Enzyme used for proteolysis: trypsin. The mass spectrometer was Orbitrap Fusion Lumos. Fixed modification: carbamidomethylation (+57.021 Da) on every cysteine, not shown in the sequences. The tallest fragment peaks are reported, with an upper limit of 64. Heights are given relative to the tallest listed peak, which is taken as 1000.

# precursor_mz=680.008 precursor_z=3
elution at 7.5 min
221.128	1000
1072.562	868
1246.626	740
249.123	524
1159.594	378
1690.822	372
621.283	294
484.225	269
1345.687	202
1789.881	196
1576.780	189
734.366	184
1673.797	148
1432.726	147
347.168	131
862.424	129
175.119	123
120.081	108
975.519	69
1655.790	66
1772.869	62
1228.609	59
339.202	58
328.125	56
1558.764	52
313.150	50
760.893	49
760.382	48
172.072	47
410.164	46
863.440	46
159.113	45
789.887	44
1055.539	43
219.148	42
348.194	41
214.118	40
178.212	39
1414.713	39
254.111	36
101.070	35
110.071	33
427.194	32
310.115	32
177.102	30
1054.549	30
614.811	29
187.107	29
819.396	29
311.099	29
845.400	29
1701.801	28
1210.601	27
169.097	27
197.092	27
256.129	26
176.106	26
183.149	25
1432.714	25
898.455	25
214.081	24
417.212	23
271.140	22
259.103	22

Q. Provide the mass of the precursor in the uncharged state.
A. From (m/z − 1.00728) × 3 we get 2037.002 Da.

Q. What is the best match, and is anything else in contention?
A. TFVNGSSVSSPIQLHHGDR
Confidence in the match: secure, 99%

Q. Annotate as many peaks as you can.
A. {"a2": 221.128, "y9": 1072.562, "y11": 1246.626, "b2": 249.123, "y10": 1159.594, "y16": 1690.822, "y5": 621.283, "y4": 484.225, "y12": 1345.687, "y17": 1789.881, "y15": 1576.780, "y6": 734.366, "y16-NH3": 1673.797, "y13": 1432.726, "y3": 347.168, "y7": 862.424, "y1": 175.119, "immonium F": 120.081, "y8": 975.519, "y17-NH3": 1772.869, "y11-H2O": 1228.609, "int. PIQ": 339.202, "y15-H2O": 1558.764, "y14^2": 760.382, "int. NG": 172.072, "int. SV-CO": 159.113, "y9-NH3": 1055.539, "b3": 348.194, "int. VN": 214.118, "y13-H2O": 1414.713, "immonium Q": 101.070, "immonium H": 110.071, "int. HGD": 310.115, "y9-H2O": 1054.549, "y11-H2O^2": 614.811, "int. SV": 187.107, "y7-NH3": 845.400, "int. SV-H2O": 169.097, "int. VNG": 271.140, "int. NGS": 259.103}

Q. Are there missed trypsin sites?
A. No missed sites.

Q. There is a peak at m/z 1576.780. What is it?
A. The identity of the m/z 1576.780 peak is y15: the last 15 residues (GSSVSSPIQLHHGDR), charge 1+.

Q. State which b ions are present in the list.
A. b2 and b3.